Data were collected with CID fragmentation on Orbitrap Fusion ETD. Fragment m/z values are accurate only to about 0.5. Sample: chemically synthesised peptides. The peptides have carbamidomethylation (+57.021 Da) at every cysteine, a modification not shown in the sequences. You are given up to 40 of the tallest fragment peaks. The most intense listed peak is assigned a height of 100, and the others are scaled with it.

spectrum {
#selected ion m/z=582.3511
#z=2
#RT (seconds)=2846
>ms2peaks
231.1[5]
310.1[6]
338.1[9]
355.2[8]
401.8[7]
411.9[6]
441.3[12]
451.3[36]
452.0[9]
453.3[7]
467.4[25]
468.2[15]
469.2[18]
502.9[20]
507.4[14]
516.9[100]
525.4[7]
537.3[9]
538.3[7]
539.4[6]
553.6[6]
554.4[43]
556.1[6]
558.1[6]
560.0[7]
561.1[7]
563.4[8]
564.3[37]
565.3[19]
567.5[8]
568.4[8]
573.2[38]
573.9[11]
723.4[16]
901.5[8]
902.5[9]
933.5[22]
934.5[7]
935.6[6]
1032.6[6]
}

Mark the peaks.
y2 +VL 231.1 | y4 +PL 441.3 | y5 +L 554.4 | b7 723.4 | b9 +PL 933.5 | b9(2+) 467.4 | y10(2+) or b10(2+) 516.9 | p-18(2+) 573.2 | b9 iso1 934.5

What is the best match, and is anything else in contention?
#1 MPGARPLPLVL	0.99

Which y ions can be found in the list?
y2, y4 and y5.